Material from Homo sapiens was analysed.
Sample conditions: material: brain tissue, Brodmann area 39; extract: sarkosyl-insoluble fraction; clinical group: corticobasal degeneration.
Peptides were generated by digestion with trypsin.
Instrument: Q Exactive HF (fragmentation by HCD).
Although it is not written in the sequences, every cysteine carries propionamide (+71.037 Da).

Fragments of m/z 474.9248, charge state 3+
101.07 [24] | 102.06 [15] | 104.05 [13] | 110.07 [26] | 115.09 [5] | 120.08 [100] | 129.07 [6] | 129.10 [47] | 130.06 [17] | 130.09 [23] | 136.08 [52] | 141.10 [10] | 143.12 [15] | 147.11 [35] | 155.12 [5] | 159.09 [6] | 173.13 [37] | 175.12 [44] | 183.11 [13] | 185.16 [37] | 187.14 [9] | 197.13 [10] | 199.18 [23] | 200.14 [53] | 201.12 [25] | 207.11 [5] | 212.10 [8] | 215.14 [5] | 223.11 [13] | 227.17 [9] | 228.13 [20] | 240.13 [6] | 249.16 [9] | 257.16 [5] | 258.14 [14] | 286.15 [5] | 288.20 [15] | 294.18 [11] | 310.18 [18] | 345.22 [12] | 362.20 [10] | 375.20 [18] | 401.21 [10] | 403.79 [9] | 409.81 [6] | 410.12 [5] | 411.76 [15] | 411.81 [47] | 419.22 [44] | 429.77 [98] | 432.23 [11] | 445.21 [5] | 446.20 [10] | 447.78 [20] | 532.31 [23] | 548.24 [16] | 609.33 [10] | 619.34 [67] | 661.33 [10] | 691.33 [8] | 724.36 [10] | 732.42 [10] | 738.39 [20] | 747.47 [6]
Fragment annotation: {"y1": 147.11, "y3": 362.20, "y4": 419.22, "y5": 532.31, "y6": 619.34, "y6++": 310.18, "y7": 732.42, "b2": 228.13, "b3": 375.20, "b6": 691.33, "y1-H2O": 129.10, "y1-NH3": 130.09, "y2-H2O": 257.16, "y2-NH3": 258.14, "y4-H2O": 401.21, "b4-NH3": 445.21, "a2": 200.14, "Q immonium": 101.07, "F immonium": 120.08}
Candidate peptides: {"NLFSQTLSLGSQK": "99%"}
Elemental formula: C62H103N17O21
Mass error: +0.8 ppm
Explained intensity: 42%
Backbone bonds with an ion: 8 of 12
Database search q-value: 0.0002
Protein match: NAD-dependent protein deacetylase sirtuin-2 (SIRT2, Q8IXJ6)
Position in protein: 43-55